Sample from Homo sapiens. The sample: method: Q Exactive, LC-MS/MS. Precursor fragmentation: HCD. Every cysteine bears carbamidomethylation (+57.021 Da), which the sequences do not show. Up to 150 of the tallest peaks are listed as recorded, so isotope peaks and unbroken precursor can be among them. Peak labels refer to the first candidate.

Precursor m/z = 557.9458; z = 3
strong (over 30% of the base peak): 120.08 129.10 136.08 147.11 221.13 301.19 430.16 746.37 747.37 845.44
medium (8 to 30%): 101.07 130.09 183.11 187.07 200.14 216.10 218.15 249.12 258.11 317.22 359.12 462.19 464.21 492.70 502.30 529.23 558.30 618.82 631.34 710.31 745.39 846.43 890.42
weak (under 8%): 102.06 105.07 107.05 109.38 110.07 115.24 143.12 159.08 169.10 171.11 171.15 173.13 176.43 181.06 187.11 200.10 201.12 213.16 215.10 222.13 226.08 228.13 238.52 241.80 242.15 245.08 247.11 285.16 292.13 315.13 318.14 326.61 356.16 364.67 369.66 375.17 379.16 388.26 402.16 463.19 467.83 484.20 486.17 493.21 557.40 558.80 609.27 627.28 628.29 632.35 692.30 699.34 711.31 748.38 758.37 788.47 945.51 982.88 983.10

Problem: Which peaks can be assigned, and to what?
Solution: y(1) +K = 147.11 | y(2) +A = 218.15 | y(3) +V = 317.22 | y(4) +A = 388.26 | y(5) +N = 502.30 | y(6) +E = 631.34 | y(7) +D = 746.37 | y(8) +V = 845.44 | b(2) +TF = 249.12 | b(4) +SQ = 464.21 | b(5) +Y = 627.28 | y(1)-H2O = 129.10 | y(1)-NH3 = 130.09 | y(2)-H2O = 200.14 | y(2)-NH3 = 201.12 | b(3)-H2O = 318.14 | b(5)-H2O = 609.27 | b(6)-H2O = 710.31 | a(2) = 221.13 | int(AV-CO) = 143.12 | int(AV) = 171.11 | int(VD-CO) = 187.11 | int(VD) = 215.10 | int(SQ) = 216.10 | int(AVA) = 242.15 | int(DE) = 245.08 | int(NAV) = 285.16 | int(QY) = 292.13 | int(ENA) = 315.13 | int(DEN) = 359.12 | int(SQY) = 379.16 | int(DENA) = 430.16 | imm(Q) = 101.07 | imm(E) = 102.06 | imm(F) = 120.08 | imm(Y) = 136.08 | a(2) M+1 = 222.13 | y(6) M+1 = 632.35 | b(6)-H2O M+1 = 711.31 | y(7) M+1 = 747.37 | y(7) M+2 = 748.38 | y(8) M+1 = 846.43

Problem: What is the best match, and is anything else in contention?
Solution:
1) TFSQYTVVDENAVAK 0.99

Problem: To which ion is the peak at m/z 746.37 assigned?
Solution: m/z 746.37 represents y(7), namely the last 7 residues (DENAVAK), charge 1+.